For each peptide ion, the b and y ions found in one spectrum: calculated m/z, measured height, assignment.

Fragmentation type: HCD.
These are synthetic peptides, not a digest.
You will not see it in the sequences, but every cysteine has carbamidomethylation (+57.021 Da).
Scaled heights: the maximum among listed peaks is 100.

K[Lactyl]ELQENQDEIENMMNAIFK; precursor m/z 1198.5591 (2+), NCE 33
147.113 = 36 (y(1)+)
294.181 = 72 (y(2)+)
330.166 = 100 (b(2)+)
407.265 = 19 (y(3)+)
443.250 = 79 (b(3)+)
478.302 = 29 (y(4)+)
571.309 = 24 (b(4)+)
592.345 = 31 (y(5)+)
700.351 = 18 (b(5)+)
723.386 = 22 (y(6)+)
814.394 = 7 (b(6)+)
854.426 = 20 (y(7)+)
968.469 = 27 (y(8)+)
1097.512 = 45 (y(9)+)
1098.501 = 20 (y(18)++)
1186.522 = 10 (b(9)+)
1210.596 = 27 (y(10)+)
1339.638 = 22 (y(11)+)
1454.665 = 27 (y(12)+)
1582.724 = 7 (y(13)+)
1696.767 = 12 (y(14)+)
1825.810 = 8 (y(15)+)

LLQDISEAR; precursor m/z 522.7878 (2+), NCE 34
175.119 = 26 (y(1)+)
227.175 = 23 (b(2)+)
246.156 = 29 (y(2)+)
288.161 = 3 (y(5)++)
355.234 = 3 (b(3)+)
375.199 = 11 (y(3)+)
409.704 = 2 (y(7)++)
462.231 = 49 (y(4)+)
470.261 = 4 (b(4)+)
575.315 = 47 (y(5)+)
690.342 = 66 (y(6)+)
818.400 = 100 (y(7)+)
931.484 = 14 (y(8)+)

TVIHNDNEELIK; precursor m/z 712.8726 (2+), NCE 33
147.113 = 100 (y(1)+)
201.123 = 65 (b(2)+)
260.197 = 24 (y(2)+)
373.281 = 17 (y(3)+)
451.266 = 13 (b(4)+)
526.736 = 15 (b(9)++)
556.273 = 91 (y(9)++)
612.815 = 19 (y(10)++)
680.336 = 14 (b(6)+)
860.436 = 23 (y(7)+)
923.422 = 14 (b(8)+)
974.479 = 77 (y(8)+)
1052.464 = 50 (b(9)+)
1111.538 = 56 (y(9)+)
1165.548 = 55 (b(10)+)
1224.622 = 20 (y(10)+)
1278.632 = 15 (b(11)+)

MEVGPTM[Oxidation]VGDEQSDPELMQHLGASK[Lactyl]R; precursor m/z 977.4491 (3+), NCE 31
175.119 = 40 (y(1)+)
261.090 = 100 (b(2)+)
375.235 = 12 (y(2)+)
417.180 = 2 (b(4)+)
420.738 = 11 (y(7)++)
462.267 = 9 (y(3)+)
484.767 = 13 (y(8)++)
514.233 = 6 (b(5)+)
533.304 = 9 (y(4)+)
550.287 = 14 (y(9)++)
590.326 = 64 (y(5)+)
606.830 = 4 (y(10)++)
615.281 = 2 (b(6)+)
671.351 = 1 (y(11)++)
703.410 = 31 (y(6)+)
719.877 = 87 (y(12)++)
762.316 = 8 (b(7)+)
777.391 = 16 (y(13)++)
820.907 = 4 (y(14)++)
840.469 = 38 (y(7)+)
861.384 = 2 (b(8)+)
884.936 = 12 (y(15)++)
949.457 = 25 (y(16)++)
1006.971 = 4 (y(17)++)
1035.481 = 52 (y(18)++)
1085.016 = 28 (y(19)++)
1099.568 = 23 (y(9)+)
1158.533 = 21 (y(20)++)
1209.057 = 6 (y(21)++)
1212.652 = 12 (y(10)+)
1257.584 = 12 (y(22)++)
1278.556 = 5 (b(24)++)
1286.094 = 23 (y(23)++)
1290.534 = 3 (b(12)+)
1335.629 = 1 (y(24)++)
1377.566 = 2 (b(13)+)
1438.747 = 41 (y(12)+)
1553.774 = 1 (y(13)+)
1589.646 = 2 (b(15)+)
1640.806 = 1 (y(14)+)

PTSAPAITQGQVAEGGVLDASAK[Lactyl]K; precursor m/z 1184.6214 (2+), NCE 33
147.113 = 12 (y(1)+)
199.108 = 21 (b(2)+)
286.140 = 36 (b(3)+)
347.229 = 65 (y(2)+)
357.177 = 58 (b(4)+)
418.266 = 27 (y(3)+)
454.230 = 16 (b(5)+)
505.298 = 41 (y(4)+)
525.267 = 56 (b(6)+)
576.335 = 60 (y(5)+)
638.351 = 33 (b(7)+)
691.362 = 50 (y(6)+)
804.446 = 49 (y(7)+)
867.457 = 9 (b(9)+)
903.515 = 11 (y(8)+)
960.536 = 22 (y(9)+)
1006.537 = 13 (y(20)++)
1017.557 = 66 (y(10)+)
1052.537 = 16 (b(11)+)
1146.600 = 52 (y(11)+)
1151.605 = 13 (b(12)+)
1217.637 = 100 (y(12)+)
1316.706 = 51 (y(13)+)
1444.764 = 10 (y(14)+)
1501.786 = 73 (y(15)+)
1629.844 = 11 (y(16)+)
1730.892 = 57 (y(17)+)
1843.976 = 11 (y(18)+)

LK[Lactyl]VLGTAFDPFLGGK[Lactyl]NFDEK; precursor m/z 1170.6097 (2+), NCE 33
147.113 = 2 (y(1)+)
276.155 = 6 (y(2)+)
314.207 = 100 (b(2)+)
391.182 = 7 (y(3)+)
413.276 = 61 (b(3)+)
526.360 = 5 (b(4)+)
538.251 = 8 (y(4)+)
583.381 = 2 (b(5)+)
652.294 = 17 (y(5)+)
662.333 = 1 (y(11)++)
684.429 = 2 (b(6)+)
755.466 = 2 (b(7)+)
852.410 = 8 (y(6)+)
909.431 = 17 (y(7)+)
966.453 = 47 (y(8)+)
1079.537 = 20 (y(9)+)
1226.605 = 4 (y(10)+)
1323.658 = 91 (y(11)+)
1438.685 = 15 (y(12)+)
1585.753 = 10 (y(13)+)
1656.790 = 9 (y(14)+)
1757.838 = 4 (y(15)+)
1814.859 = 8 (y(16)+)
1927.944 = 5 (y(17)+)

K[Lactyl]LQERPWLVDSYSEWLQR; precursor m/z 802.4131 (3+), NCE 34
175.119 = 100 (y(1)+)
303.178 = 10 (y(2)+)
314.207 = 79 (b(2)+)
442.266 = 34 (b(3)+)
505.775 = 27 (b(7)++)
562.317 = 23 (b(8)++)
602.341 = 19 (y(4)+)
731.383 = 14 (y(5)+)
818.416 = 39 (y(6)+)
981.479 = 19 (y(7)+)
1010.542 = 57 (b(7)+)
1046.516 = 34 (y(16)++)
1068.511 = 36 (y(8)+)
1123.626 = 17 (b(8)+)
1183.538 = 44 (y(9)+)
1395.690 = 51 (y(11)+)

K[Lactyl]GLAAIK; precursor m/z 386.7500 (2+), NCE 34
147.113 = 100 (y(1)+)
258.145 = 29 (b(2)+)
260.197 = 24 (y(2)+)
331.234 = 16 (y(3)+)
371.229 = 34 (b(3)+)
402.271 = 17 (y(4)+)
442.266 = 18 (b(4)+)
513.303 = 7 (b(5)+)
515.355 = 10 (y(5)+)
572.377 = 45 (y(6)+)

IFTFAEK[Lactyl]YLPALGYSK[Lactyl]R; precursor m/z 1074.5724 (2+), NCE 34
175.119 = 18 (y(1)+)
261.160 = 9 (b(2)+)
362.207 = 5 (b(3)+)
375.235 = 2 (y(2)+)
462.267 = 6 (y(3)+)
580.313 = 2 (b(5)+)
625.330 = 3 (y(4)+)
677.358 = 6 (b(11)++)
682.352 = 12 (y(5)+)
795.436 = 4 (y(6)+)
866.473 = 4 (y(7)+)
909.472 = 4 (b(7)+)
963.526 = 100 (y(8)+)
1072.535 = 3 (b(8)+)
1076.610 = 32 (y(9)+)
1239.673 = 34 (y(10)+)
1439.789 = 17 (y(11)+)
1568.832 = 15 (y(12)+)
1639.869 = 7 (y(13)+)
1786.937 = 2 (y(14)+)

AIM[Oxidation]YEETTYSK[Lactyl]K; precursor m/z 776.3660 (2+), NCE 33
147.113 = 46 (y(1)+)
185.128 = 70 (b(2)+)
332.164 = 77 (b(3)+)
347.229 = 100 (y(2)+)
434.261 = 95 (y(3)+)
495.227 = 7 (b(4)+)
597.324 = 38 (y(4)+)
624.270 = 6 (b(5)+)
684.305 = 5 (y(10)++)
698.372 = 43 (y(5)+)
799.420 = 52 (y(6)+)
928.462 = 77 (y(7)+)
1057.505 = 79 (y(8)+)
1220.568 = 99 (y(9)+)
1367.604 = 18 (y(10)+)

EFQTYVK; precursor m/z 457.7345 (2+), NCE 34
147.113 = 100 (y(1)+)
246.181 = 66 (y(2)+)
277.118 = 2 (b(2)+)
405.177 = 3 (b(3)+)
409.245 = 38 (y(3)+)
506.225 = 2 (b(4)+)
510.292 = 64 (y(4)+)
638.351 = 35 (y(5)+)
785.419 = 7 (y(6)+)

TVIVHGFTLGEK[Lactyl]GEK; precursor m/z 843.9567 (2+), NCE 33
147.113 = 16 (y(1)+)
201.123 = 88 (b(2)+)
276.155 = 4 (y(2)+)
314.207 = 70 (b(3)+)
333.177 = 16 (y(3)+)
413.276 = 10 (b(4)+)
533.293 = 29 (y(4)+)
550.335 = 14 (b(5)+)
607.356 = 11 (b(6)+)
637.822 = 59 (y(11)++)
662.336 = 5 (y(5)+)
687.357 = 9 (y(12)++)
719.357 = 30 (y(6)+)
743.899 = 11 (y(13)++)
754.425 = 4 (b(7)+)
832.441 = 16 (y(7)+)
855.472 = 5 (b(8)+)
933.489 = 23 (y(8)+)
968.556 = 3 (b(9)+)
1025.578 = 5 (b(10)+)
1080.557 = 23 (y(9)+)
1137.579 = 100 (y(10)+)
1154.620 = 8 (b(11)+)
1274.638 = 69 (y(11)+)
1354.737 = 3 (b(12)+)
1373.706 = 17 (y(12)+)
1486.790 = 4 (y(13)+)